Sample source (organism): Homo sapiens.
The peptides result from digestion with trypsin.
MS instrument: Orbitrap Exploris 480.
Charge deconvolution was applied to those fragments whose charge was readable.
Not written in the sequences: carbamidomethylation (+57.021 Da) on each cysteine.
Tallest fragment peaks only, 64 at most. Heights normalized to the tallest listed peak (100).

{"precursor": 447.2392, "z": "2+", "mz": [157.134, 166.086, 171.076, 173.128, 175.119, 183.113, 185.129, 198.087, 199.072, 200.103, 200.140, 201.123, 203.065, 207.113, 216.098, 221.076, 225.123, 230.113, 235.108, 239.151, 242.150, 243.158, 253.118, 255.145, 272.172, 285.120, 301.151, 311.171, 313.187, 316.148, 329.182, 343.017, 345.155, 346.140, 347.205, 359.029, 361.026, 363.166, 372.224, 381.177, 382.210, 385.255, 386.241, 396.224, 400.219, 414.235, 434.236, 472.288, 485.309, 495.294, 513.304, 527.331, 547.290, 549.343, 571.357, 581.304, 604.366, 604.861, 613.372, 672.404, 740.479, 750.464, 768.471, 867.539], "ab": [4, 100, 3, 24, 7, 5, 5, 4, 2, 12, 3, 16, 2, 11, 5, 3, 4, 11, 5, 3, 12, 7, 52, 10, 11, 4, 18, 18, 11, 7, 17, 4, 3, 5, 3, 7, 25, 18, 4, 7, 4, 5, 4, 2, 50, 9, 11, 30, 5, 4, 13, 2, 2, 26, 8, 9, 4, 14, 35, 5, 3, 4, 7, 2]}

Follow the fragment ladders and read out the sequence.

Taking the precursor at m/z 447.2392 with its charge of 2+, we get a neutral mass of 892.464 Da.

y fragments, read from the C-terminus, starting with one water and one proton (19.018):
y1 166.086: +147.068 = F
y2 253.118: +87.032 = S
y3 381.177: +128.059 = Q
Step from the final y ion to the whole peptide (MH+): 512.29 = an unresolved gap

Reading the b ions from the N-terminus, with a proton (1.007) as the start:
b2 201.123: +200.116 = a gap that may be L/I + S, or T + V (this step gives no order)
b3 329.182: +128.059 = Q
b4 400.219: +71.037 = A
b5 513.304: +113.085 = L/I
Subtract the last b ion from the whole peptide (MH+, less water): 362.16 = an unresolved gap

Putting the steps together: {200.116}QALQSF. This is not a full sequence. Any L could be I.

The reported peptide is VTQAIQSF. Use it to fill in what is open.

- VT: calculated 200.116, observed 200.116
Its calculated mass is 892.465 Da, and the precursor gives 892.464.

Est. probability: 99%
Assigned peaks: 157.134 int. AI-CO, 166.086 y1, 173.128 a2, 183.113 b2-H2O, 185.129 int. AI, 198.087 int. QS-H2O, 200.103 int. QA, 201.123 b2, 216.098 int. QS, 230.113 int. TQ, 235.108 y2-H2O, 242.150 int. IQ, 253.118 y2, 301.151 int. TQA, 311.171 b3-H2O, 313.187 int. QAI, 329.182 b3, 363.166 y3-H2O, 372.224 a4, 381.177 y3, 382.210 b4-H2O, 400.219 b4, 414.235 int. TQAI, 485.309 a5, 495.294 b5-H2O, 513.304 b5, 547.290 y5-H2O